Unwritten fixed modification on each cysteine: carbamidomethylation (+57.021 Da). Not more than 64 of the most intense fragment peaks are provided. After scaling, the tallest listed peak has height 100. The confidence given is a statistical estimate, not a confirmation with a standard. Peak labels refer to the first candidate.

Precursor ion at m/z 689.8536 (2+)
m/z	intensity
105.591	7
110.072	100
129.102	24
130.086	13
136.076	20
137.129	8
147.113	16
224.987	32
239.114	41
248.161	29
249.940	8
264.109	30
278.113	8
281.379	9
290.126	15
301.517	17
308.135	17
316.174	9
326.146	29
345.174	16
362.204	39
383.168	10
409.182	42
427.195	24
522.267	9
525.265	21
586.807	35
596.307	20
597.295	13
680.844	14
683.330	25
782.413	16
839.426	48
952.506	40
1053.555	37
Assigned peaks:
- 147.113: y1
- 248.161: y2
- 362.204: y3
- 525.265: y4
- 596.307: y5
- 683.330: y6
- 782.413: y7
- 839.426: y8
- 952.506: y9
- 1053.555: y10
- 326.146: b3
- 427.195: b4
- 597.295: b6
- 129.102: y1-H2O
- 130.086: y1-NH3
- 345.174: y3-NH3
- 586.807: y11-H2O++
- 308.135: b3-H2O
- 409.182: b4-H2O
- 522.267: b5-H2O
- 680.844: p-H2O++
- 239.114: TH internal
- 278.113: YN internal
- 110.072: H immonium
- 136.076: Y immonium
ID: STHTLGVSAYNTK, 99%
Mods: none
Formula: C59H95N17O21
Monoisotopic mass: 1377.6888 Da
Backbone bonds with an ion: 10 of 12
Protein match: Immune inhibitor A (OGH68_13245, A0ABY6I6I0)
Location: 438-450
Organism: Streptomyces peucetius
Precursor neutral mass: 1377.693 Da

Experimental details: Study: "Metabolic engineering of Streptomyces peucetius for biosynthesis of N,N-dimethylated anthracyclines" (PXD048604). Source organism: Streptomyces peucetius subsp. caesius. Digestion of the proteins employed trypsin. Which instrument and fragmentation? Q Exactive HF and HCD.